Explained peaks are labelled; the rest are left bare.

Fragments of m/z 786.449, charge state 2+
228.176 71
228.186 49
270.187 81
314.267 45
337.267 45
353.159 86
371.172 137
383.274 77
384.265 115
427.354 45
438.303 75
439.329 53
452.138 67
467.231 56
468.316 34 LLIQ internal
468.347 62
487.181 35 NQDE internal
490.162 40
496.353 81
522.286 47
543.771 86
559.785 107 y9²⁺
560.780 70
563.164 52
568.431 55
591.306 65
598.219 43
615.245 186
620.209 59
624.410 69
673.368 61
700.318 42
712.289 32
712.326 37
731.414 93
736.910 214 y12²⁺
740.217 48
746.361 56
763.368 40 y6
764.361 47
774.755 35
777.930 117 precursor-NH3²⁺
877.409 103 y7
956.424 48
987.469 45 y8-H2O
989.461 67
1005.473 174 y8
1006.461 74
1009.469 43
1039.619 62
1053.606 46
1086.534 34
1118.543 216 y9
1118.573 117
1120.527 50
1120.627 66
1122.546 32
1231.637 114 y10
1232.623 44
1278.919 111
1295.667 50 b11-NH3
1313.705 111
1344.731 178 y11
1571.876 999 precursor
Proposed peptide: VKLLIQNQDEMIK
ID confidence: firm, 99%
Molecular formula: C69H122N18O21S
Theoretical neutral mass: 1570.8753 Da
Bonds covered: 7 of 12
Protein: ADP,ATP carrier protein (ABT, P27080)
Location: 32-44
Taxon: Chlamydomonas reinhardtii
Measured neutral mass: 1570.883 Da
Residues the ladder does not order: Q8-K13

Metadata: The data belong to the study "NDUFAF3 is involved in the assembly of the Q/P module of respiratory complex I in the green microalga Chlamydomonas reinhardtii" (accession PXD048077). Organism: Chlamydomonas reinhardtii. Sample conditions: material: purified mitochondria; extract: immunoprecipitation eluate. enzyme=trypsin. Tandem mass spectra were obtained on Q Exactive.